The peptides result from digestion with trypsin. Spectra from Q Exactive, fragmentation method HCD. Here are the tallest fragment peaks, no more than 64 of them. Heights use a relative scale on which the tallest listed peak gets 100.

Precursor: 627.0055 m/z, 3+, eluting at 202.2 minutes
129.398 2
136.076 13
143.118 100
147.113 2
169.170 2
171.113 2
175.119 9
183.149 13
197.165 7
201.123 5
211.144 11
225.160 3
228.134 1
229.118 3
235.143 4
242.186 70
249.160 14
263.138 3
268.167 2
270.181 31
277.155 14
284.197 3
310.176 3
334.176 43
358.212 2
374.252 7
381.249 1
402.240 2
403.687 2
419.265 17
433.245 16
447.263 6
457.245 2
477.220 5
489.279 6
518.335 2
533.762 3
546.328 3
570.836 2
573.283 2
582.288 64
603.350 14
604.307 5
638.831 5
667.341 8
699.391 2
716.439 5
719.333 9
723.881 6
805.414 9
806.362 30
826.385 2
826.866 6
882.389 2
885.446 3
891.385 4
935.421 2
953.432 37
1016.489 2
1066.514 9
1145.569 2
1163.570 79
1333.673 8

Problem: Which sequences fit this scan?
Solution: [+57.0215]-IVYLGLPLFSDDDAKR
ID confidence: 0.90

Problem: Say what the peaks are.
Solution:
136.08	imm. Y
143.12	a1
171.11	b1
175.12	y1
183.15	internal-LP-CO
211.14	internal-LP
235.14	internal-VY-CO
242.19	a2
249.16	internal-YL-CO
263.14	internal-VY
268.17	internal-GLP
270.18	b2
277.16	internal-YL
284.20	internal-LGL
334.18	internal-YLG
358.21	internal-PLF
374.25	y3
381.25	internal-LGLP
403.69	y7(2+)
433.25	b3
447.26	internal-YLGL
477.22	y8(2+)
489.28	y4
518.34	a4
533.76	y9(2+)
546.33	b4
573.28	y10-H2O(2+)
582.29	y10(2+)
603.35	b5
604.31	y5
638.83	y11(2+)
667.34	y12(2+)
716.44	b6
719.33	y6
723.88	y13(2+)
805.41	y14(2+)
806.36	y7
935.42	y8-H2O
953.43	y8
1066.51	y9
1145.57	y10-H2O
1163.57	y10
1333.67	y12

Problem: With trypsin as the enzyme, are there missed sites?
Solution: Total missed: 1 (after K15).

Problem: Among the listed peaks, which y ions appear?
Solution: y1, y3, y4, y5, y6, y7, y8, y9, y10, y11, y12, y13 and y14.